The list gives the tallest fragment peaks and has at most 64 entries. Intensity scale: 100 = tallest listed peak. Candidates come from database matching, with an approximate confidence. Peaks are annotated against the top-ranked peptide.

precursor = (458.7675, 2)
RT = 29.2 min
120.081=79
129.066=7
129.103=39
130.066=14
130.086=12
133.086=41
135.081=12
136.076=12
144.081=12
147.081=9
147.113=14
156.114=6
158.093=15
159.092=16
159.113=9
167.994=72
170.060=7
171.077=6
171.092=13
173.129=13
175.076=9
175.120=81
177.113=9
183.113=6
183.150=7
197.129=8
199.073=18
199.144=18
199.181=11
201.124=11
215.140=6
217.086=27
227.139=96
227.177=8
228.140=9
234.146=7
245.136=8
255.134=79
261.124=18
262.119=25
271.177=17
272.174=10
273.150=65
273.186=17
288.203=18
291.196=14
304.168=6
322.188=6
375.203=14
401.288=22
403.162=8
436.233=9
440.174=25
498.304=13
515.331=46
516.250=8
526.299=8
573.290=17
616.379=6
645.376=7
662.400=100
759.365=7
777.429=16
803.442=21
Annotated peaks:
| m/z | ion |
|---|---|
| 175.120 | y1 |
| 288.203 | y2 |
| 401.288 | y3 |
| 515.331 | y4 |
| 662.400 | y5 |
| 777.429 | y6 |
| 255.134 | b2 |
| 516.250 | b4 |
| 158.093 | y1-NH3 |
| 271.177 | y2-NH3 |
| 498.304 | y4-NH3 |
| 645.376 | y5-NH3 |
| 227.139 | a2 |
| 199.181 | int. LI-CO |
| 227.177 | int. LI |
| 262.119 | int. FN |
| 375.203 | int. FNL |
| 120.081 | immonium F |
| 228.140 | a2 isotope |
Best hit: [Delta:H(2)C(2)]-LDFNLIR
Confidence: 0.85
PTMs: an acetaldehyde adduct on the N-terminus; Calculated mass: 915.5178 Da; Mass error: +2.9 ppm; Protein match: Bifunctional purine biosynthesis protein ATIC (ATIC, P31939); Protein positions: 91-97

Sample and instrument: The sample comes from Homo sapiens. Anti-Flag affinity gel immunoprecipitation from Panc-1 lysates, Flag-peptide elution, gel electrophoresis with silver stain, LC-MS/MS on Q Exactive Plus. Sample conditions: strain: Panc-1; material: pancreatic ductal adenocarcinoma cells; treatment: pull-down with bait Flag-PAI-1; extract: anti-Flag immunoprecipitate. The enzyme used for digestion was trypsin. The fragmentation method was HCD, and the measurements were made on Q Exactive Plus.